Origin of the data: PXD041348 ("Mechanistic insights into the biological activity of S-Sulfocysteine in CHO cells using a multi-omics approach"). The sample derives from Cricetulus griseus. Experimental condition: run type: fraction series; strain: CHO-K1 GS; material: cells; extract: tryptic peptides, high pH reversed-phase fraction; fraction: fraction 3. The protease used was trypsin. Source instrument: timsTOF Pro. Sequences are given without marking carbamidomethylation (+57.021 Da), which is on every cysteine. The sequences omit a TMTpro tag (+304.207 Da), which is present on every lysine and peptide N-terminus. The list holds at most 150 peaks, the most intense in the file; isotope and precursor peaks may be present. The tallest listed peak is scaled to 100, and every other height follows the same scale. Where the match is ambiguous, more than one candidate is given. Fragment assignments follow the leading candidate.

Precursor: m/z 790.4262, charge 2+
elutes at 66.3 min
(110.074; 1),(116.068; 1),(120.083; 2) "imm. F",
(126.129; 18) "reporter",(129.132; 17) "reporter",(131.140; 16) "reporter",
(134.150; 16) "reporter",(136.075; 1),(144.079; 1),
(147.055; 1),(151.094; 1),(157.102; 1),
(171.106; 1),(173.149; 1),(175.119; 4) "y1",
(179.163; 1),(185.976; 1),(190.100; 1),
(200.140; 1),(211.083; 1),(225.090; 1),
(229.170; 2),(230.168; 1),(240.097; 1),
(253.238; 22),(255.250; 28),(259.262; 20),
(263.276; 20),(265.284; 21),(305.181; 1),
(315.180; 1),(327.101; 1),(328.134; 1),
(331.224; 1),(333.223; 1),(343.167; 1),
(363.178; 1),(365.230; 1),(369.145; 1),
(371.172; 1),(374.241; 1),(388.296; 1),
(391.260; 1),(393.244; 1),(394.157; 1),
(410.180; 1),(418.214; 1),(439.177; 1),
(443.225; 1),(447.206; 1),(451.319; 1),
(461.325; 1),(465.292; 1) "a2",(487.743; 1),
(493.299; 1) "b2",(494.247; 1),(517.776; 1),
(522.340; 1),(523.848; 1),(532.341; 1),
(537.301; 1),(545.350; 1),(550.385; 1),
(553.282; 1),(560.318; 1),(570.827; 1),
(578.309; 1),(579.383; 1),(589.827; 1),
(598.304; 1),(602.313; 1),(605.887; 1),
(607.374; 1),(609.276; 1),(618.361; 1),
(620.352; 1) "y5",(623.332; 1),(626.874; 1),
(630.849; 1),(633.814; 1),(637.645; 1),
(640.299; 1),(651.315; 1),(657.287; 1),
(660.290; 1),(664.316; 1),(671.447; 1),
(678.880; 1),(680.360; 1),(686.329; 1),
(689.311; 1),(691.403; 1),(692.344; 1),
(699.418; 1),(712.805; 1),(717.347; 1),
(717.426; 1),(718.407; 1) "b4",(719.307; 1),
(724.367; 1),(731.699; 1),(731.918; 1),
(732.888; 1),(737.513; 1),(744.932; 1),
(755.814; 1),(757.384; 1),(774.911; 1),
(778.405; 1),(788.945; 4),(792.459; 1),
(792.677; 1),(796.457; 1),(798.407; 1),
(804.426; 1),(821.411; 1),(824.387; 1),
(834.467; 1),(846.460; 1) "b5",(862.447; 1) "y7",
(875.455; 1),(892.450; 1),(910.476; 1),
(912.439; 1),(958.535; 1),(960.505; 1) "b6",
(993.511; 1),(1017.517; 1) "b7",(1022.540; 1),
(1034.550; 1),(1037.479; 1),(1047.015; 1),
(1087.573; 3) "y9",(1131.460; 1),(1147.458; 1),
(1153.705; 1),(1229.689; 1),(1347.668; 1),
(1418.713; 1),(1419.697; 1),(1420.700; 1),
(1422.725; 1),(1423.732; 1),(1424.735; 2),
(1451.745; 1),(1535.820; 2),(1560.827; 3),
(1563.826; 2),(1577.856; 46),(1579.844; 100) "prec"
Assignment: STPQQNGQLFR (80%)